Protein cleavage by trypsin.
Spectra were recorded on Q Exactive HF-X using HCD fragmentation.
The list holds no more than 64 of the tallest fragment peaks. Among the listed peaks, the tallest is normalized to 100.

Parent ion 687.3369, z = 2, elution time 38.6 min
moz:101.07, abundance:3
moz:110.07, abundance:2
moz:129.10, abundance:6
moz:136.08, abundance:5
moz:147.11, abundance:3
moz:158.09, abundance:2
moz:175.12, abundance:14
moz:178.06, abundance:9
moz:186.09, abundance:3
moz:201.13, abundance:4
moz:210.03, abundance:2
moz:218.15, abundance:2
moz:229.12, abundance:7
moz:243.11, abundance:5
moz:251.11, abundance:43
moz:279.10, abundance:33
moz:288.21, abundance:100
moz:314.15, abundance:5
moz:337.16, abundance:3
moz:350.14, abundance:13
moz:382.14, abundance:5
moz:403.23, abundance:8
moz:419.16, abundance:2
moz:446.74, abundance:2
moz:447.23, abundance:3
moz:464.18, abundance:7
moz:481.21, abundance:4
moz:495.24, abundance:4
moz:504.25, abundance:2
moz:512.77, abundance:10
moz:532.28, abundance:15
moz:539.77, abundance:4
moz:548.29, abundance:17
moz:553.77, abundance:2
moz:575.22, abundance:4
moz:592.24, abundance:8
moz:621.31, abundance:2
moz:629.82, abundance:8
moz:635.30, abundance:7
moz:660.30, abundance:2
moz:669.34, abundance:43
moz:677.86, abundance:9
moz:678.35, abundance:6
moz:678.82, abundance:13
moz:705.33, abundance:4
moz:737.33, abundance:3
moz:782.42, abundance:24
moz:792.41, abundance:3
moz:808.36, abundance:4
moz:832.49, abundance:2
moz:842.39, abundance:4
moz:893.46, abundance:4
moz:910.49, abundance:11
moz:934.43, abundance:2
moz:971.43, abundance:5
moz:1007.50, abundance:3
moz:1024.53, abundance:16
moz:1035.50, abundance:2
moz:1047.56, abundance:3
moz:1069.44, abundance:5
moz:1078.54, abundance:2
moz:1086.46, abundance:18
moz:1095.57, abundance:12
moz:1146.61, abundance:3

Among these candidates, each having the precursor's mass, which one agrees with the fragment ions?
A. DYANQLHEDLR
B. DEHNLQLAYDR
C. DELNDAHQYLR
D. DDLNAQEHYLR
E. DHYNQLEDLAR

The answer is A.

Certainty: 99%
Labelled peaks: 101.07 -> imm(Q), 110.07 -> imm(H), 136.08 -> imm(Y), 158.09 -> y1-NH3, 175.12 -> y1, 186.09 -> int. AN, 201.13 -> int. DL-CO, 229.12 -> int. DL, 243.11 -> int. NQ, 251.11 -> a2, 279.10 -> b2, 288.21 -> y2, 314.15 -> int. ANQ, 350.14 -> b3, 382.14 -> int. HED, 403.23 -> y3, 446.74 -> y7-H2O²⁺, 447.23 -> y7-NH3²⁺, 464.18 -> b4, 504.25 -> y8-NH3²⁺, 512.77 -> y8²⁺, 532.28 -> y4, 539.77 -> y9-NH3²⁺, 548.29 -> y9²⁺, 575.22 -> b5-NH3, 592.24 -> b5, 621.31 -> y10-NH3²⁺, 629.82 -> y10²⁺, 669.34 -> y5, 678.82 -> p-NH3²⁺, 705.33 -> b6, 782.42 -> y6, 842.39 -> b7, 893.46 -> y7-NH3, 910.49 -> y7, 971.43 -> b8, 1007.50 -> y8-NH3, 1024.53 -> y8, 1069.44 -> b9-NH3, 1078.54 -> y9-NH3, 1086.46 -> b9, 1095.57 -> y9